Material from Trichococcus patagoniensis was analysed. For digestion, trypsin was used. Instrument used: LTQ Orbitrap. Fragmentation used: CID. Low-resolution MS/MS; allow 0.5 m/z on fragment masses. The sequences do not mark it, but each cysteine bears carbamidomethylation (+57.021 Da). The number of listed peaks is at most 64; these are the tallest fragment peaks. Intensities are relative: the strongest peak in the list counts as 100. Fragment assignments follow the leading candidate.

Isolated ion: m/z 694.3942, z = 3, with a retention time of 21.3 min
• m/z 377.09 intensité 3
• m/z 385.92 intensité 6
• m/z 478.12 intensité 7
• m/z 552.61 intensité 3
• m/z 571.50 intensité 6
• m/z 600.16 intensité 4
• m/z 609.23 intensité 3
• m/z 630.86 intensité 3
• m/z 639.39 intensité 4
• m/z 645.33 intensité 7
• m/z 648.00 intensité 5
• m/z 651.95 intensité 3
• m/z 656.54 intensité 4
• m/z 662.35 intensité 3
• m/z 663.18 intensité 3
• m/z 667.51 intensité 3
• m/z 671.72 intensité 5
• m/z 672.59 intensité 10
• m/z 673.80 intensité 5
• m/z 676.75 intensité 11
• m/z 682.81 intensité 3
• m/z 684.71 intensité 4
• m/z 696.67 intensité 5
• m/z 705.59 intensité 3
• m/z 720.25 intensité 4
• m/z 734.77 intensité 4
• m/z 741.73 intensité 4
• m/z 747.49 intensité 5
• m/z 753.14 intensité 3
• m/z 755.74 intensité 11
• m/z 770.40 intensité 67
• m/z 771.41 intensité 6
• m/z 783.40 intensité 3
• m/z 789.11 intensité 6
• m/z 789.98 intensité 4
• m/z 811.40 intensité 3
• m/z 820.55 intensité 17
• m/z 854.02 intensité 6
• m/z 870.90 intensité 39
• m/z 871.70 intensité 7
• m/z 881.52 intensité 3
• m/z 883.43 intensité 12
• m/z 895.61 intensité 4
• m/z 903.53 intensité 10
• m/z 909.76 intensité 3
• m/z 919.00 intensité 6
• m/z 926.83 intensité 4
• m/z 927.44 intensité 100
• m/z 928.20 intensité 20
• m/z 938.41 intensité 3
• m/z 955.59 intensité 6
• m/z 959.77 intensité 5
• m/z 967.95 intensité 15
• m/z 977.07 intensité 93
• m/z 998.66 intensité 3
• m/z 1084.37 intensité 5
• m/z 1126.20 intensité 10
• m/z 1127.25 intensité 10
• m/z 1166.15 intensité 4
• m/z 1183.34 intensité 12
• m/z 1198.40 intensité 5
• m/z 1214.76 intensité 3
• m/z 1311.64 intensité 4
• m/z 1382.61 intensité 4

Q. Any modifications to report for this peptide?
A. No, there is none to report.

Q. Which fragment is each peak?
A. {"955.59": "y9", "1382.61": "y13", "755.74": "y14++ +Q", "820.55": "y15++ +E", "870.90": "y16++ +T", "927.44": "y17++ +L", "977.07": "y18++ +V", "571.50": "b5", "883.43": "b8 +QAL", "1183.34": "b11 +NEG", "854.02": "b16++", "903.53": "b17++ +V", "881.52": "y8-NH3", "770.40": "y7 or b7", "967.95": "b18++ or y18-H2O++"}

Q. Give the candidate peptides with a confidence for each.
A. KVLTEQALNEGKPANIVEK
P(correct): 0.99

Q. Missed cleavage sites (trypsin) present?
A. Count: 1. Location: after K1.

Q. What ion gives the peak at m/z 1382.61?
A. m/z 1382.61 is assigned as y13, that is, the last 13 residues (ALNEGKPANIVEK), charge 1+.

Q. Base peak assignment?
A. At m/z 927.44 the ion is y17++, which denotes the last 17 residues (LTEQALNEGKPANIVEK), charge 2+.

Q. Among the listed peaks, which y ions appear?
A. y9, y13, y14, y15, y16, y17 and y18.